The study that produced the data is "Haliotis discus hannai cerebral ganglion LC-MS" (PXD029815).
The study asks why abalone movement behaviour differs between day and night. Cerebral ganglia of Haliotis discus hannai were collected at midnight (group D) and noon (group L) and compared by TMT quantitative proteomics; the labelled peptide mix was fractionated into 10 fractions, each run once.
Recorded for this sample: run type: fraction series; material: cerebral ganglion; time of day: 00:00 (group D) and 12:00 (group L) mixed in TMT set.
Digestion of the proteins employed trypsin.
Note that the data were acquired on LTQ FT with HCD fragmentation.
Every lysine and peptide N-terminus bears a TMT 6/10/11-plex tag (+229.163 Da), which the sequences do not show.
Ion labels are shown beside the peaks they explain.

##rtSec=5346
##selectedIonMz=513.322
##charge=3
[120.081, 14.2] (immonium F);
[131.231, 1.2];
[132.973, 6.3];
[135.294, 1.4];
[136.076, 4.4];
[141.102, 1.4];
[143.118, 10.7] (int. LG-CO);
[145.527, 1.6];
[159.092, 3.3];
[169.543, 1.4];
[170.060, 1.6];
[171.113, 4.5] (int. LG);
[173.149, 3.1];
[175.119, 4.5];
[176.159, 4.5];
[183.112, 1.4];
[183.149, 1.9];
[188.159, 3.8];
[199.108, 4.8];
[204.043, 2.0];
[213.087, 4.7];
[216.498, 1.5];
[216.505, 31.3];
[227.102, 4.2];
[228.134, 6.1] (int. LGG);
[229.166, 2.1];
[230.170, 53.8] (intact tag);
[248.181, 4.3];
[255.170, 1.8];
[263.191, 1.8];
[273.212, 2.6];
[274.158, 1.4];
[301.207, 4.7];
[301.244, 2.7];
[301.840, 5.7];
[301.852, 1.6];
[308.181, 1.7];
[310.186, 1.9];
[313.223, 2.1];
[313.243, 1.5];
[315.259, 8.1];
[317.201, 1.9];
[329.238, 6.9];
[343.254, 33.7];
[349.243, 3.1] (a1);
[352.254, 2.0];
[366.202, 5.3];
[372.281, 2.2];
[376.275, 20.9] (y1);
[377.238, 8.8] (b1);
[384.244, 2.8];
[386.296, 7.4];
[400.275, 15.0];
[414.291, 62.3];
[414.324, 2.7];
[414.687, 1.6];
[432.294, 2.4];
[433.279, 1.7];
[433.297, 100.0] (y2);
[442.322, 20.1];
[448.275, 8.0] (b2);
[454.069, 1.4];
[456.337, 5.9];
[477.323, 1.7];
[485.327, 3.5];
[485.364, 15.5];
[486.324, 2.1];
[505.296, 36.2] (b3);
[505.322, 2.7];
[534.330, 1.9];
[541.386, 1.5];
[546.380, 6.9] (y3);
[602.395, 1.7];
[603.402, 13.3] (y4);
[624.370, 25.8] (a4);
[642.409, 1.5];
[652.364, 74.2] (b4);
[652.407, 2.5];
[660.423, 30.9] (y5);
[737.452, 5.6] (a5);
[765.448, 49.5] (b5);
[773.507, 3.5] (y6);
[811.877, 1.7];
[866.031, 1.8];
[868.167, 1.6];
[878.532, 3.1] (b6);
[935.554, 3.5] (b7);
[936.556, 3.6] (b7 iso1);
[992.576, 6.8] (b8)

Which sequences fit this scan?
FAGFLLGGIGK [0.99]

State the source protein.
Hemocyanin type 1 (A0A7R6RYX0), residues 746 to 756.